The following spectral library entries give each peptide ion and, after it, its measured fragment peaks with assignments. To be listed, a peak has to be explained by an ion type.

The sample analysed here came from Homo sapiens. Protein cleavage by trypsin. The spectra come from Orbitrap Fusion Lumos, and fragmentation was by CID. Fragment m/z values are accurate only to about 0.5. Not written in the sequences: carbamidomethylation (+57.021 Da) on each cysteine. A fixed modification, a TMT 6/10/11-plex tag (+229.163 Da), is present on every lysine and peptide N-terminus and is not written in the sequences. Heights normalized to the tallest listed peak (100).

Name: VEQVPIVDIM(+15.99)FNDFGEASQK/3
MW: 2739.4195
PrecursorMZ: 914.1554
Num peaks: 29
376.2 38 y1
377.2 9 y1 M+1
504.3 20 y2
591.4 38 y3
662.4 37 y4
685.4 100 b4 or b10++
759.9 11 y11++
791.3 12 y5
848.5 55 y6
849.6 11 y6 M+1
873.5 25 b13++
895.6 23 b6
946.8 32 b14++
975.7 15 b15++
994.6 55 b7
995.6 47 y7
1019.6 15 y16-H2O++
1028.8 14 y16++
1040.2 15 b16++
1075.7 27 b17++
1109.7 31 b8
1110.7 21 b8 M+1
1119.2 22 b18++
1222.7 41 b9
1223.8 11 b9 M+1
1224.6 10 y9
1369.7 23 b10
1370.7 12 b10 M+1
1516.7 9 b11
Confidence: 99%

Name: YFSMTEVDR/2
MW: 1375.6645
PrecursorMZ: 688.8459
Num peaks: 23
273.1 6 y2-NH3
365.1 9 a1
372.2 4 y3-NH3
389.1 21 y3
390.2 5 y3 M+1
393.3 19 b1
540.3 11 b2
601.2 5 y5-H2O
619.2 4 y5
627.3 11 b3
628.3 4 b3 M+1
679.8 33 precursor-H2O++
750.3 7 y6
758.3 13 b4
837.4 10 y7
859.3 5 b5
970.4 7 b6-H2O
984.4 44 y8
988.4 52 b6
989.4 12 b6 M+1
1087.5 19 b7
1202.5 100 b8
1203.4 22 b8 M+1
Confidence: 99%

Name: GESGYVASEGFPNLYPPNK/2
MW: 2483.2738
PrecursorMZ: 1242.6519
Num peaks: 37
376.2 3 y1
490.3 5 y2
560.2 3 b4
587.4 12 y3
588.3 3 y3 M+1
666.4 3 y4-H2O
667.3 5 y4-NH3
684.4 100 y4
685.4 40 y4 M+1
723.3 6 b5
724.2 2 b5 M+1
822.4 7 b6
823.4 5 b6 M+1
847.5 12 y5
848.4 6 y5 M+1
893.4 10 b7
894.4 6 b7 M+1
960.5 2 y6
980.6 3 b8
1109.5 16 b9
1110.4 10 b9 M+1
1171.6 24 y8
1172.6 19 y8 M+1
1285.6 7 a11
1313.6 37 b11
1314.6 38 b11 M+1
1375.7 10 y10
1376.7 9 y10 M+1
1504.7 2 y11
1524.7 3 b13
1591.7 3 y12
1637.7 12 b14
1662.8 3 y13
1772.8 7 a15
1783.8 6 b15-NH3
1784.8 5 b15-NH3 M+1
1800.8 55 b15
Confidence: 99%